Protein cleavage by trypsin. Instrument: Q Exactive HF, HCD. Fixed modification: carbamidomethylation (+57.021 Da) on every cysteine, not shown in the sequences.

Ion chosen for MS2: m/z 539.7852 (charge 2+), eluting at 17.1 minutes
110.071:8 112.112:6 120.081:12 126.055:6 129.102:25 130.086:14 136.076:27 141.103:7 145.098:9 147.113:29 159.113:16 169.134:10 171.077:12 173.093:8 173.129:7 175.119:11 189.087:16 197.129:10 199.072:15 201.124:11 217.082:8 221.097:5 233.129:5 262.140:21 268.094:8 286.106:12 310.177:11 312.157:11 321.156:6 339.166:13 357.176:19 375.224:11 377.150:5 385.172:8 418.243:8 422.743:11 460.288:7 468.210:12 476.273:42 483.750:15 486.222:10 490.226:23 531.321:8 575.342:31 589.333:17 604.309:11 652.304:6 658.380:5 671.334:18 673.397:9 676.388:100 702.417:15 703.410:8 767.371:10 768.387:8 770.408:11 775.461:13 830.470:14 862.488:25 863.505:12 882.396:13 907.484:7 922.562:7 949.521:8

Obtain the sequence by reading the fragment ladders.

The precursor sits at m/z 539.7852 with charge 2+, so the neutral mass is 1077.556 Da.

With water plus a proton (19.018) as the starting point, the y ladder from the C-terminus reads:
y1 147.113: +128.095 = K
y2 262.140: +115.027 = D
y3 375.224: +113.084 = L/I
y4 476.273: +101.049 = T
y5 575.342: +99.069 = V
y6 676.388: +101.046 = T
y7 775.461: +99.073 = V
y8 862.488: +87.027 = S
y9 949.521: +87.033 = S
Interval from the last y ion to the full peptide (MH+): 129.04 = E

Match: ESSVTVTLDK, calculated mass 1077.555 Da. The ladders do not distinguish L from I.

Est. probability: 0.99
Marked peaks:
y1-18	129.102
y1-17	130.086
y1	147.113
internal VT-28	173.129
a2	189.087
b2-18	199.072
internal VT	201.124
b2	217.082
y2	262.140
b3-18	286.106
y3	375.224
b4-18	385.172
y8-18^2	422.743
y4	476.273
b5-18	486.222
y5	575.342
y6-18	658.380
y6	676.388
y7	775.461
y8	862.488
y9	949.521